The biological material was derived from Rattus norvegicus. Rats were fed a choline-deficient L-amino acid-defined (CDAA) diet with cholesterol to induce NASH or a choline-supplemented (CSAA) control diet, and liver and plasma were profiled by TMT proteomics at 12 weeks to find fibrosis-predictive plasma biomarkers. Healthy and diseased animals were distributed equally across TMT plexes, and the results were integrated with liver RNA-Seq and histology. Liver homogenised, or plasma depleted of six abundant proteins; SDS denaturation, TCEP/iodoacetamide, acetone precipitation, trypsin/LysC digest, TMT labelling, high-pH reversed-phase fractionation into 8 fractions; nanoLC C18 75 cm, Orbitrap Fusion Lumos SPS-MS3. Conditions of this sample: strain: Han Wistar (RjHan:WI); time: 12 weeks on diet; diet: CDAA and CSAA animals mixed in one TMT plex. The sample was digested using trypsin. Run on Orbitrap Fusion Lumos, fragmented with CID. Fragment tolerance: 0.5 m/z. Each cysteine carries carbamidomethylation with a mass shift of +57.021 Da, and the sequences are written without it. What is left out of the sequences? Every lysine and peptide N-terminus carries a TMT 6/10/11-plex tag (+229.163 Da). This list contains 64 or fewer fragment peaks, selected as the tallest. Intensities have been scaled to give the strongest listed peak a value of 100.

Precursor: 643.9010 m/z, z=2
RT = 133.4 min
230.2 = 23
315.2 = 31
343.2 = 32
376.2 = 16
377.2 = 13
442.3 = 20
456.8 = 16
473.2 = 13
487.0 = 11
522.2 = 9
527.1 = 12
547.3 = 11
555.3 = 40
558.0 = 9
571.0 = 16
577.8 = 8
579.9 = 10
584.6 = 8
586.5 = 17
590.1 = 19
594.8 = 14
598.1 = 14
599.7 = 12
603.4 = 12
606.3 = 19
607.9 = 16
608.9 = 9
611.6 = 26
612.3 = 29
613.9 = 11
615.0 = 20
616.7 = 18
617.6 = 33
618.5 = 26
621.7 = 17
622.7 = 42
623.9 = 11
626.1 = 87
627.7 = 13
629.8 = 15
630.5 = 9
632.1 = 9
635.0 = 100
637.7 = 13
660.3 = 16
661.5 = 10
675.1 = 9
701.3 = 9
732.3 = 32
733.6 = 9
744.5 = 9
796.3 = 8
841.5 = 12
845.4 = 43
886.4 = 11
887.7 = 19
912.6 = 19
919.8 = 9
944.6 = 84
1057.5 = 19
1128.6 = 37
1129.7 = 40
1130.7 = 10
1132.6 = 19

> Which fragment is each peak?
m/z 732.3: y7
m/z 845.4: y8
m/z 944.6: y9
m/z 343.2: b1
m/z 442.3: b2
m/z 555.3: b3
m/z 841.5: b6
m/z 912.6: b7
m/z 315.2: a1
m/z 635.0: prec-H2O^2

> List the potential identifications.
IVLASQAISR
Posterior probability: 98%

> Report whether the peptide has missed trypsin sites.
Missed sites: 0.

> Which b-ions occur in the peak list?
b1, b2, b3, b6 and b7.